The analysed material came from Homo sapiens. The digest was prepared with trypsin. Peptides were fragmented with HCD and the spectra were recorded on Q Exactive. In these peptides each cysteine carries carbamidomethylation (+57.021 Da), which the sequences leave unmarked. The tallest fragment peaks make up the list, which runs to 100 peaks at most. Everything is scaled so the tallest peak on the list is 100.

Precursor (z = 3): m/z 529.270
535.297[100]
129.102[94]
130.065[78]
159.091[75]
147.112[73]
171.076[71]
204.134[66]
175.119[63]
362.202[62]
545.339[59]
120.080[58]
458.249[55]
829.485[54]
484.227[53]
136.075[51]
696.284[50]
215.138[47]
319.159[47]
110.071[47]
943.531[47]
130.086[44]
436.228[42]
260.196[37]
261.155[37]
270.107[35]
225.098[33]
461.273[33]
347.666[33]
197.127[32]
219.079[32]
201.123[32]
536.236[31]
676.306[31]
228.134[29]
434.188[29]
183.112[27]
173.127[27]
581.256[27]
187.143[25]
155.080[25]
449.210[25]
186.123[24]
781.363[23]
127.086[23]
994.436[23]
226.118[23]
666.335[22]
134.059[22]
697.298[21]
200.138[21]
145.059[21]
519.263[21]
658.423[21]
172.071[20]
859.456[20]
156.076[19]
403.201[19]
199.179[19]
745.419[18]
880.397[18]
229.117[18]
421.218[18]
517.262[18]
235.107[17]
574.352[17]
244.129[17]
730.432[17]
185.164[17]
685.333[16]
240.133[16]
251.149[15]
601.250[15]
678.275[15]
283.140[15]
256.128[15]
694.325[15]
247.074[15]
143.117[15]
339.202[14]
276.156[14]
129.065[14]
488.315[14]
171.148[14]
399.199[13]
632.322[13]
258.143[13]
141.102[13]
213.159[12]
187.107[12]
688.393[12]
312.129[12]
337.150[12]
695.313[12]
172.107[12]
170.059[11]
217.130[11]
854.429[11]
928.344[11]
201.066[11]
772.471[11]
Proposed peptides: {"EISHSWTGNLVTNK": "99%"}
Chemical formula: C69H108N20O23
Backbone bonds with an ion: 7 of 13
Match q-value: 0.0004
Source protein: Leukotriene A-4 hydrolase (LTA4H, P09960)
Residues: 297-310
Taxon: Homo sapiens
Residues whose order the peaks leave open: E1-T7
Labelled peaks:
110.071 Imm-H
129.102 y1-H2O
130.086 y1-NH3
147.112 y1
159.091 Imm-W
215.138 a2
244.129 y2-NH3
261.155 y2
312.129 internal-SHS
362.202 y3
449.210 b4-H2O
461.273 y4
536.236 b5-H2O
574.352 y5
688.393 y6
745.419 y7
880.397 b8-H2O
994.436 b9-H2O